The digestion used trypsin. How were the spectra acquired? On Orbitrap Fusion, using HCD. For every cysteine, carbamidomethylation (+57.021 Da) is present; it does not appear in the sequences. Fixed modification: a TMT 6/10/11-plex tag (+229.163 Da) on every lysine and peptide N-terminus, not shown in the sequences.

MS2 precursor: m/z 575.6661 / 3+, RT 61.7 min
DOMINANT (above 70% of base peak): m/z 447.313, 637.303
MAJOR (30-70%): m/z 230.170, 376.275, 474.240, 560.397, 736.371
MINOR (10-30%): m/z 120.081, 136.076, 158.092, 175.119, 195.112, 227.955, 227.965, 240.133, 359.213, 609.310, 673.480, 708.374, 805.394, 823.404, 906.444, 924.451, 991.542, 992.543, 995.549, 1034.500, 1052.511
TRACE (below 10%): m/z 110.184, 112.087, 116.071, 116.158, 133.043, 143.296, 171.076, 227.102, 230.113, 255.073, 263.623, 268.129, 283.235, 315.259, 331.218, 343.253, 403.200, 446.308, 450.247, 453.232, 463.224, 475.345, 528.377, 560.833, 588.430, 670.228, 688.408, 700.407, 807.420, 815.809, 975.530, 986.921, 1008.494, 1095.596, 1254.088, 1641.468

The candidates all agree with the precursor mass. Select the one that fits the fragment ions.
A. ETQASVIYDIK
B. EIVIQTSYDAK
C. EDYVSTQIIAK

Candidate C: EDYVSTQIIAK.

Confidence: 99%
Fragment assignments: Imm-Y at 136.076, TQ internal at 230.113, whole tag at 230.170, a_1+ at 331.218, b_1+ at 359.213, y_1+ at 376.275, y_2+ at 447.313, b_2+ at 474.240, y_3+ at 560.397, a_3+ at 609.310, b_3+ at 637.303, y_4+ at 673.480, a_4+ at 708.374, b_4+ at 736.371, b_5-H2O+ at 805.394, b_5+ at 823.404, b_6-H2O+ at 906.444, b_6+ at 924.451, b_7-H2O+ at 1034.500, b_7+ at 1052.511